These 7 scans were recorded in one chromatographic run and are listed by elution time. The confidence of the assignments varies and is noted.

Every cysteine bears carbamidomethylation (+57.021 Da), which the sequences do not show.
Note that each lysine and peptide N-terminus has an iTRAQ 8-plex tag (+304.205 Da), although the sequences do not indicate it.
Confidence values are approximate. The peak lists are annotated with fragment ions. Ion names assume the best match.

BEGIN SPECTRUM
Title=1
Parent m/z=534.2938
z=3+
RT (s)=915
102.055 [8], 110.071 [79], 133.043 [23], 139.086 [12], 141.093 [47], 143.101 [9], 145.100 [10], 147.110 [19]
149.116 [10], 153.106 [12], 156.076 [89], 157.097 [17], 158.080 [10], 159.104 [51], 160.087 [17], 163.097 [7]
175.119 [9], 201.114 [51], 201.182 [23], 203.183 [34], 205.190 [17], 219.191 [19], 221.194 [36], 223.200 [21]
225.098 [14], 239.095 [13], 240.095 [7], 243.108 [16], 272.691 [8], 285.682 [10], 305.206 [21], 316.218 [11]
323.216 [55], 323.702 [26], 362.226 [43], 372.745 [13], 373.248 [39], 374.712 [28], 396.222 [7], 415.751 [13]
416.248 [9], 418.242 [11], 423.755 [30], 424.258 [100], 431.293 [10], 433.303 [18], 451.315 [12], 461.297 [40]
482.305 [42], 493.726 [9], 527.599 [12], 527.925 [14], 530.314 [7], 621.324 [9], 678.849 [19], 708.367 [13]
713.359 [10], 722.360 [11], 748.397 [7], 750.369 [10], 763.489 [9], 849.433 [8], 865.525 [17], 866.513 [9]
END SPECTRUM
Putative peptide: no peptide assigned

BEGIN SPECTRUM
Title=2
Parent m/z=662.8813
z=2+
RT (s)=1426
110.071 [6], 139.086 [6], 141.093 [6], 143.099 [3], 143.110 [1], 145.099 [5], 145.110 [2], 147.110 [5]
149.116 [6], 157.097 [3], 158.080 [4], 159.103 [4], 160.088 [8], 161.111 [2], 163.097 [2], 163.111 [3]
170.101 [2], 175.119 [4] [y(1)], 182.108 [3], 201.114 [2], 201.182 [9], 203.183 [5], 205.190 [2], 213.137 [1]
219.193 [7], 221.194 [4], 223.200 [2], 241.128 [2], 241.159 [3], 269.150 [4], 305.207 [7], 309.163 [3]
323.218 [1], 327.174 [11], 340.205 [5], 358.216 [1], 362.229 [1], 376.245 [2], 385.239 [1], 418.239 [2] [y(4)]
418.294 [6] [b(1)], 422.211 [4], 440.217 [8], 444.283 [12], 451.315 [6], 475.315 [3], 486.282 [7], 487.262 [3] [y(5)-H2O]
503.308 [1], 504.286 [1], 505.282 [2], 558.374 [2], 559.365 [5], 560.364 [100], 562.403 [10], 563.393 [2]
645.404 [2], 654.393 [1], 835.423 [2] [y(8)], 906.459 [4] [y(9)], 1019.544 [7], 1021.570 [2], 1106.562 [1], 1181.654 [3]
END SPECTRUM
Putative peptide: LATQTSSVGR with an M+1 precursor [0.80]

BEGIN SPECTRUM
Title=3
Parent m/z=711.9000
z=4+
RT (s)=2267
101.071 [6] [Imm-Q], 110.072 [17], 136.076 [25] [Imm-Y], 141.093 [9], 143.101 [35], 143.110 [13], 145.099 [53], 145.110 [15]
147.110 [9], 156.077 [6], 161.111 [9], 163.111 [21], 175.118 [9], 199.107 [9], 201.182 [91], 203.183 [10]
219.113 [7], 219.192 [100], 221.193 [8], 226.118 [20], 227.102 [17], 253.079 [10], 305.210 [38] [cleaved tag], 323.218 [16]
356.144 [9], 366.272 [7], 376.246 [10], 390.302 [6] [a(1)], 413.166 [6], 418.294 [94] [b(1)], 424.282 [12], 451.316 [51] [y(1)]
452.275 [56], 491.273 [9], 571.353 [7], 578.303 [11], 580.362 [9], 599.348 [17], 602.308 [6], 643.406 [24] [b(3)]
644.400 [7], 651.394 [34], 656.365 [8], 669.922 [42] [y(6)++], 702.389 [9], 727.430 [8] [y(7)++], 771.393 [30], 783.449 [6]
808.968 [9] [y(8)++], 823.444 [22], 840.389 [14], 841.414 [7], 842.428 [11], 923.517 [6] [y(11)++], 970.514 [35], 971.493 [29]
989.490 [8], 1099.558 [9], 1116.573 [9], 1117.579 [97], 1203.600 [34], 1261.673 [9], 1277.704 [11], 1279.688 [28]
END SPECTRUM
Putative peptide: IPQPEEGATYDPMLNKK with an M+1 precursor [0.90]
Monoisotopic mass: 2842.5667 Da; Protein: 10-formyltetrahydrofolate dehydrogenase (C7M84_014802, A0A3R7PD39); Position in protein: 211-227; Protein's organism: Penaeus vannamei

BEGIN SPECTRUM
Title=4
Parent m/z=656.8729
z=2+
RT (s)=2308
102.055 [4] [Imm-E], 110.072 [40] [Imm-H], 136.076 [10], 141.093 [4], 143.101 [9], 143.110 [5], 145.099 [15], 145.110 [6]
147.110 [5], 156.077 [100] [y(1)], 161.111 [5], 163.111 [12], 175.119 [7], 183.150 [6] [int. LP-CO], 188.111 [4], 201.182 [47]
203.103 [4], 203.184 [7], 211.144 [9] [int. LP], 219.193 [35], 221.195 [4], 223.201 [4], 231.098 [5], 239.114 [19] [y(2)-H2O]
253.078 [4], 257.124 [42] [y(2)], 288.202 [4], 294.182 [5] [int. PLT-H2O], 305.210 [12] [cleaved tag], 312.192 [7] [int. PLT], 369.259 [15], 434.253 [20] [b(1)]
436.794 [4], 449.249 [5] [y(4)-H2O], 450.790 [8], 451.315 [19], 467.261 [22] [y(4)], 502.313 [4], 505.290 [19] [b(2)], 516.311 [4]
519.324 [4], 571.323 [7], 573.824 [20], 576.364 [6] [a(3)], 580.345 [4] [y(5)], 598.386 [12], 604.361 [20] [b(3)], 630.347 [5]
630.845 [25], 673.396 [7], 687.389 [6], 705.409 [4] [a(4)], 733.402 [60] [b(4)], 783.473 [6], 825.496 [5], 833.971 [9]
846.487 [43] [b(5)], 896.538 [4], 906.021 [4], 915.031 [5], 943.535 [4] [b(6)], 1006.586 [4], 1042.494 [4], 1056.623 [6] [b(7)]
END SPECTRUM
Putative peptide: EAVELPLTH [0.99]
Monoisotopic mass: 1311.7341 Da; Protein: 26S protease regulatory subunit 6b (C7M84_010941, A0A423T2X3); Position in protein: 177-185; Protein's organism: Penaeus vannamei

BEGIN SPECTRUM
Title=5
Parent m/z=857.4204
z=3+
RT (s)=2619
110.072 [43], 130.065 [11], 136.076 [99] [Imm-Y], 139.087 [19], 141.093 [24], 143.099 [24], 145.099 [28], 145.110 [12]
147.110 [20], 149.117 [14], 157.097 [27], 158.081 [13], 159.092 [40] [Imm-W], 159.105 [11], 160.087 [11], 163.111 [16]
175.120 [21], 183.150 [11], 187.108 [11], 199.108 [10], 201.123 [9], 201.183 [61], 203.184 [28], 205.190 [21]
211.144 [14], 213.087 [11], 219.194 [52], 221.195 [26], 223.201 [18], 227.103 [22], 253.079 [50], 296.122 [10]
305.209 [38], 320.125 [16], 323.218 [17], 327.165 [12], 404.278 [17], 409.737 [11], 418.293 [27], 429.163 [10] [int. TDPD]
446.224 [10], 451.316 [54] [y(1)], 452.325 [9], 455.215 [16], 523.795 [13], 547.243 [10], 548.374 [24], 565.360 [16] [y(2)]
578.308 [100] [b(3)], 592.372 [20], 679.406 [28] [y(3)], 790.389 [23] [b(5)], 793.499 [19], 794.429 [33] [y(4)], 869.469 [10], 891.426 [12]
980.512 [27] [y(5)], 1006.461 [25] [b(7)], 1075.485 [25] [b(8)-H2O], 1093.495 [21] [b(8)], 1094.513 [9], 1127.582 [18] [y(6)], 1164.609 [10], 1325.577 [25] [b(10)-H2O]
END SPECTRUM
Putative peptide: GTDPDTDSYSVFWDNNK with an M+1 precursor [0.99]
Monoisotopic mass: 2568.2230 Da; Protein: nicotinamidase (C7M84_000007, A0A423TXX2); Position in protein: 220-236; Protein's organism: Penaeus vannamei

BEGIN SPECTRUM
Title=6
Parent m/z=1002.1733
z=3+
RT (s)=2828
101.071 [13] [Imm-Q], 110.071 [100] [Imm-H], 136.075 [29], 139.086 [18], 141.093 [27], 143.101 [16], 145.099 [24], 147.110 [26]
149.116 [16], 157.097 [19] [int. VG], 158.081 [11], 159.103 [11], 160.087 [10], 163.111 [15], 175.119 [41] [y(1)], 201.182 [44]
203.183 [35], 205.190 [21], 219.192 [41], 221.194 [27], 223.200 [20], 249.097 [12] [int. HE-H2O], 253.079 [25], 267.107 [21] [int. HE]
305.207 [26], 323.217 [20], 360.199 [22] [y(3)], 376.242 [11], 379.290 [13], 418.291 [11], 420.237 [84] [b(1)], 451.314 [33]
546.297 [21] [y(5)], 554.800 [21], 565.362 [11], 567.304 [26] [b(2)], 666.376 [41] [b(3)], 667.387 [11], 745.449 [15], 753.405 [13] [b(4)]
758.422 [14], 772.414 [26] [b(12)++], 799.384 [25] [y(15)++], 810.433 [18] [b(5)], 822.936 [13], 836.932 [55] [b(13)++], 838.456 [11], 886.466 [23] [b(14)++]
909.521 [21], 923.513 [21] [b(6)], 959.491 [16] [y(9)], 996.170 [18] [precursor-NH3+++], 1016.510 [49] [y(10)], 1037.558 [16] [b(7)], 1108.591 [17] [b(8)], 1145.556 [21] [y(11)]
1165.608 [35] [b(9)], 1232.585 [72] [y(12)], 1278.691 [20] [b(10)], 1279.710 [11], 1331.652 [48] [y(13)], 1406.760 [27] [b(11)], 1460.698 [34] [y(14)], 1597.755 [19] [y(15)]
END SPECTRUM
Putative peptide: DFVSGLNAGLQHEVSEGGENLSVGQR with an M+1 precursor [0.99]
Monoisotopic mass: 3002.5000 Da; Protein: Putative multidrug resistance-associated protein 1 isoform X7 (C7M84_008472, A0A423T9F7); Position in protein: 243-268; Protein's organism: Penaeus vannamei

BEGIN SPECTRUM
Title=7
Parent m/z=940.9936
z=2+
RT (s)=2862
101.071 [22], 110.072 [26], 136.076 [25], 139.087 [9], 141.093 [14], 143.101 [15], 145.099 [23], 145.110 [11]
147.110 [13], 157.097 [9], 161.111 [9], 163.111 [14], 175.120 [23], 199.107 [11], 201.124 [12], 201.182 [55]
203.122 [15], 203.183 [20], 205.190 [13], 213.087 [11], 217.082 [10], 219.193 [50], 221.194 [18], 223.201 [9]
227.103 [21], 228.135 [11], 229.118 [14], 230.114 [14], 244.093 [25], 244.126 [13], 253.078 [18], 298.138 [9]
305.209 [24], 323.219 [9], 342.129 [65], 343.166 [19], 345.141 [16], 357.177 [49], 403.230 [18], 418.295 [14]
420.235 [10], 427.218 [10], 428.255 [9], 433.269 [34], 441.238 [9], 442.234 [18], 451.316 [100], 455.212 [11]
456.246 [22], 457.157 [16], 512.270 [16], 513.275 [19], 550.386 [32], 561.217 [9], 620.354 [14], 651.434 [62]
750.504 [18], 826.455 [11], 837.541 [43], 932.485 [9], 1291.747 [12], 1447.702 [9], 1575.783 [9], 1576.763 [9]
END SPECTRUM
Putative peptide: not identified

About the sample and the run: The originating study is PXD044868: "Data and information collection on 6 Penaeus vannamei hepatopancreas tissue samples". organism=Penaeus vannamei. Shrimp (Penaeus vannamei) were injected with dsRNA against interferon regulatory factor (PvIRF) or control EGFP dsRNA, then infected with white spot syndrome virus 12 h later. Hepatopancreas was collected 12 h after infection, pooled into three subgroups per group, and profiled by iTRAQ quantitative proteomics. Conditions of this sample: material: hepatopancreas; treatment: white spot syndrome virus infection; time: 12 h post infection. Digest: trypsin. Data acquired on Q Exactive HF.